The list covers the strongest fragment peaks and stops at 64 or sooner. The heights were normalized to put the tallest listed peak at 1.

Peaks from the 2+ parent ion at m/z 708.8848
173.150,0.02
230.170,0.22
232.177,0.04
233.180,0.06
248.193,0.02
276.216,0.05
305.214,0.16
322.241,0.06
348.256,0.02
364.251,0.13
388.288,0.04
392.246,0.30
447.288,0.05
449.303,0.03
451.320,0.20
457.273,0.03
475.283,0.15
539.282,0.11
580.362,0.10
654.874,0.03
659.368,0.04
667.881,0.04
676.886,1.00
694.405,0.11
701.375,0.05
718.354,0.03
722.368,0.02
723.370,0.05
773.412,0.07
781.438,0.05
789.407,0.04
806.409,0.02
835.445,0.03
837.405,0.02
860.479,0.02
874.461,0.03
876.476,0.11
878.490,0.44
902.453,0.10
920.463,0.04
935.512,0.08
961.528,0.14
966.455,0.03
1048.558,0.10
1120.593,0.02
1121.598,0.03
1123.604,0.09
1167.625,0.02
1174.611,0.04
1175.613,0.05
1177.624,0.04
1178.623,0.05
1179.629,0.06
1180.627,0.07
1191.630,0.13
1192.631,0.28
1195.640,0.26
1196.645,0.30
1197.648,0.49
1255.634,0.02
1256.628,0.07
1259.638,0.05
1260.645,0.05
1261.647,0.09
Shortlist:
1. [TMTpro]-SM[Oxidation]PSNEK[TMTpro] (confident, 99%)
Calculated monoisotopic mass: 1415.7576 Da
Precursor mass error: -1.8 ppm
Explained intensity: 48%
Protein match: Protein ERGIC-53 (Lman1, Q9D0F3)
Position in protein: 464-470
Taxon: Mus musculus
Explained peaks: 451.320 y_1; 580.362 y_2; 694.405 y_3; 781.438 y_4; 878.490 y_5; 392.246 b_1; 539.282 b_2; 723.370 b_4; 837.405 b_5; 966.455 b_6; 860.479 y_5-18; 961.528 y_6-64; 475.283 b_2-64; 659.368 b_4-64; 773.412 b_5-64; 902.453 b_6-64; 364.251 a_1; 676.886 p-64(2+); 305.214 whole tag

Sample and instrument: Source organism: Mus musculus. Experimental condition: material: hematopoietic progenitor cells; extract: total proteome; mixed genotypes: Csnk1a1 wild type, heterozygous floxed, haploinsufficient, E98V mutant; fraction: 28. Proteins were proteolysed with trypsin. Acquisition: HCD on Orbitrap Exploris 480.